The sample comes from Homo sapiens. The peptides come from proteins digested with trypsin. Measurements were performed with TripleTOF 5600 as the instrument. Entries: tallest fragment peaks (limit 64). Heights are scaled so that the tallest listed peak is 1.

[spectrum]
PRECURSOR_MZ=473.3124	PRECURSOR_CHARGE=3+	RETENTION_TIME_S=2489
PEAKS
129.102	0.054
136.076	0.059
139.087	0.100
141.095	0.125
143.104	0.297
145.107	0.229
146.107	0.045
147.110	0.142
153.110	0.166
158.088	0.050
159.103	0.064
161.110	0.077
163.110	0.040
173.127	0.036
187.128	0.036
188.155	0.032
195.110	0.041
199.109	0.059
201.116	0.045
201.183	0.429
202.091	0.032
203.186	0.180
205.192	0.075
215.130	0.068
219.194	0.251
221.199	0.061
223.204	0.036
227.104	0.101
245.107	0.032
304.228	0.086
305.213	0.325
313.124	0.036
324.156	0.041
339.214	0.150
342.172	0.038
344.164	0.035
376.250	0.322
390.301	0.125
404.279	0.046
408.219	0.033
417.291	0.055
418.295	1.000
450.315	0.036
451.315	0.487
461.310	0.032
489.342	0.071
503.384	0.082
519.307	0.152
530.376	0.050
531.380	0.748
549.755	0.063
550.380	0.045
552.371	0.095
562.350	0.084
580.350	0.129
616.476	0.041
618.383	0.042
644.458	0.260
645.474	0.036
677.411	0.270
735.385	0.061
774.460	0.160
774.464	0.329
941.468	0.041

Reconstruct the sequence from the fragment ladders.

The precursor ion (m/z 473.3124, charge 3+) has a neutral mass of 1416.915 Da.

y series read C-terminus first; origin at water plus a proton (19.018):
y1 451.315: +432.297 = K(+304.21)
y2 580.350: +129.035 = E
y3 677.411: +97.061 = P
y4 774.464: +97.053 = P
Last y -> MH+ (whole peptide): 643.46 = a gap that this step does not resolve

b series, N-terminal residue first, counted from a proton (1.007):
b1 418.295: +417.288 = L/I with the terminal +304.21
b2 531.380: +113.085 = L/I
b3 644.458: +113.078 = L/I

With a calculated mass of 1416.917 Da, (itraq8)-IILPPEK(itraq8) is the matched peptide. These steps cannot tell L from I.

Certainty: 0.99
Identified fragments: 451.315 [y1] | 580.350 [y2] | 677.411 [y3] | 339.214 [y3++] | 774.464 [y4] | 418.295 [b1] | 531.380 [b2] | 644.458 [b3] | 562.350 [y2-H2O] | 390.301 [a1] | 503.384 [a2] | 616.476 [a3] | 195.110 [internal-PP] | 199.109 [internal-PE-CO] | 227.104 [internal-PE] | 324.156 [internal-PPE] | 305.213 [whole tag]